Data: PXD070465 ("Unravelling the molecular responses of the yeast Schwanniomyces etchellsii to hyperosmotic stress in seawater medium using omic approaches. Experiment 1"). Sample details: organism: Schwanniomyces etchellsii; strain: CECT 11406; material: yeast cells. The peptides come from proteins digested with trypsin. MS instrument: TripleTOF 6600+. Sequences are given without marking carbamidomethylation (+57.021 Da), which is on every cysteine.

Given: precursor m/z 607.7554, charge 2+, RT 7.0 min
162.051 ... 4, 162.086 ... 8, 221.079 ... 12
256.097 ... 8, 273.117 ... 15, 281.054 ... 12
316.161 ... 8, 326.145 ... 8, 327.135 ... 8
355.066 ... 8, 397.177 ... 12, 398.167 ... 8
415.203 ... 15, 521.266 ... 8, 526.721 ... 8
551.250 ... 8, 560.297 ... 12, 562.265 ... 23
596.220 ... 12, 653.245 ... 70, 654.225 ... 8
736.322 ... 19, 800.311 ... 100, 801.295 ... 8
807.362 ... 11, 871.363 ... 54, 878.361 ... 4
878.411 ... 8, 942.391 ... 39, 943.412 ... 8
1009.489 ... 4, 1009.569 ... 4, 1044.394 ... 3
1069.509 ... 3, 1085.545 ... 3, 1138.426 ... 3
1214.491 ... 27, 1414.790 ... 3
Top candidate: SGQAAFGNM[+15.9949]CR
Match confidence: firm, 99%
Competing matches: n/a
Elemental formula: C47H75N17O17S2
Precursor mass error: -0.5 ppm
Matched intensity: 67%
Bond coverage: 5 of 10
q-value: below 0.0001
Neutral mass: 1213.496 Da
Peak identities:
y4 596.220
y5 653.245
y5^2 327.135
y6 800.311
y7 871.363
y8 942.391
b3 273.117
b6 562.265
b3-NH3 256.097
b4-H2O 326.145
b5-H2O 397.177
b5-NH3 398.167
p 1214.491